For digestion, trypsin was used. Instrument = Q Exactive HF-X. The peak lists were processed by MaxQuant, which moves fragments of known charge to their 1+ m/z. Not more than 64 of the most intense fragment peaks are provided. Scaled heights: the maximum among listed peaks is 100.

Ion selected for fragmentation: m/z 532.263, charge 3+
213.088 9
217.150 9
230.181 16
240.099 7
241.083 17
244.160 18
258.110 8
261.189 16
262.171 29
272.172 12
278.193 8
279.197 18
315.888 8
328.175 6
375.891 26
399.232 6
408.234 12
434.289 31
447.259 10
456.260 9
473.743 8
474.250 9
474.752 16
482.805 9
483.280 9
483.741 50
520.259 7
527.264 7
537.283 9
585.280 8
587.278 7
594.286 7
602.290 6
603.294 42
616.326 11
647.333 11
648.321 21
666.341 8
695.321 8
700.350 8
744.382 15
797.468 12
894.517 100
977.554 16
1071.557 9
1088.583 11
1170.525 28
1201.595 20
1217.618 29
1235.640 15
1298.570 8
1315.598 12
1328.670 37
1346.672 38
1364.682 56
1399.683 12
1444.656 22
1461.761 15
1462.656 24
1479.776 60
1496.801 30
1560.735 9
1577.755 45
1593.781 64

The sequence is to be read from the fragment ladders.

At charge 3+, a precursor m/z of 532.263 gives a neutral mass of 1593.767 Da.

Beginning at water plus a proton (19.018), read the y ions from the C-terminus:
y 279.197: +260.179 = an unassigned stretch
y 408.234: +129.037 = E
y 537.283: +129.049 = E
y 797.468: +260.185 = an unassigned stretch
y 894.517: +97.049 = P
y 1462.656: +568.139 = an unassigned stretch
Subtract the last y ion from the whole peptide (MH+): 132.12 = K(+4.03)

The b ladder begins at 1.007 (a proton) and is read from the N-terminus:
b 262.171: +261.164 = an unassigned stretch
b 520.259: +258.088 = a mass that would fit E + E
b 1444.656: +924.397 = an unassigned stretch
Subtracting water and the last b ion from MH+: 132.11 = K(+4.03)

Between the cleavages of b 262.171 and y 1462.656, by the precursor mass: 129.05 = E
Between the cleavages of b 520.259 and y 894.517, by the precursor mass: 181.01 = T(+79.97)
Between the cleavages of b 1444.656 and y 279.197, by the precursor mass: 128.07 = Q

From these steps alone: K[Label:2H(4)]E[258.088]T[Phospho]P[260.185]EEQK[Label:2H(4)].

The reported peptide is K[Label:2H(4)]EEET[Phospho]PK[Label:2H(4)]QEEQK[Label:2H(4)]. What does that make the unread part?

- EE: calculated 258.085, observed 258.088
- K[Label:2H(4)]Q: calculated 260.179, observed 260.185
The peptide's calculated mass is 1593.768 Da.

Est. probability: 99%
Peaks accounted for: 279.197 = y2, 408.234 = y3, 537.283 = y4, 797.468 = y6, 399.232 = y6(2+), 894.517 = y7, 1462.656 = y11, 262.171 = b2, 520.259 = b4, 594.286 = b9(2+), 1444.656 = b11, 261.189 = y2-H2O, 647.333 = y5-H2O, 648.321 = y5-NH3, 977.554 = y8-H3PO4, 1235.640 = y10-H3PO4, 1315.598 = y10-H2O, 1364.682 = y11-H3PO4, 244.160 = b2-H2O, 603.294 = b5-H3PO4, 700.350 = b6-H3PO4, 1170.525 = b9-NH3, 585.280 = b9-H2O(2+), 1298.570 = b10-H2O, 1346.672 = b11-H3PO4, 230.181 = int PK[Label:2H(4)], 240.099 = int QE-H2O, 258.110 = int QE, 616.326 = int PK[Label:2H(4)]QEE, 744.382 = int PK[Label:2H(4)]QEEQ